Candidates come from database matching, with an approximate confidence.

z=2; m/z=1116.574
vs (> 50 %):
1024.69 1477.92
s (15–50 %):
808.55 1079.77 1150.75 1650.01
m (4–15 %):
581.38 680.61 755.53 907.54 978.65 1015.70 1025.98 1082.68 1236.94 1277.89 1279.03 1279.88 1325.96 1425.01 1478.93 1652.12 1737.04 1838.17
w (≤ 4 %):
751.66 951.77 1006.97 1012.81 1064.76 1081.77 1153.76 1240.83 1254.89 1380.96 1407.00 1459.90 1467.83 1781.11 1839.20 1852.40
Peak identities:
y5+	581.38
y6+ +V	680.61
y7+ +A	751.66
y8+ +G	808.55
y9+ +V	907.54
y10+ +A	978.65
y11+ +T	1079.77
y12+ +A	1150.75
y13+ +E	1279.88
y14+ +T	1380.96
y15+ +P	1477.92
y16+ +D(cam)	1650.01
y17+ +S	1737.04
y18+ +T	1838.17
y20++ +PI	1024.69
b7+	755.53
b10+ +PTE	1082.68
b11+ +A	1153.76
b12+ +T	1254.89
b13+ +A	1325.96
b14+ +V	1425.01
b17+ +GAV	1652.12
b18+ +E	1781.11
y15-H2O+	1459.90
y20-H2O++	1015.70
b10-H2O+	1064.76
b12-H2O+	1236.94
b14-H2O+	1407.00
y15+ isotope	1478.93
y18+ isotope	1839.20
Top candidate: LAPITSD(cam)PTEATAVGAVEASFK
Match confidence: 90%
Chemical formula: C98H158N24O35
Theoretical neutral mass: 2231.1321 Da
Explained intensity: 91%
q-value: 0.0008
Taxon: Homo sapiens
Order not fixed by the main ion series: L1-A2, P3-I4, A19-K22

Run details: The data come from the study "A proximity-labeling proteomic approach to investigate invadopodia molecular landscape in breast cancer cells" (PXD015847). The sample was taken from Homo sapiens. Experimental condition: strain: MDA-MB-231; material: cells; extract: avidin pulldown of biotinylated proteins. The proteins had been digested by trypsin. Acquisition was done on LTQ Orbitrap Velos. Expect fragment mass errors of up to 0.5 m/z.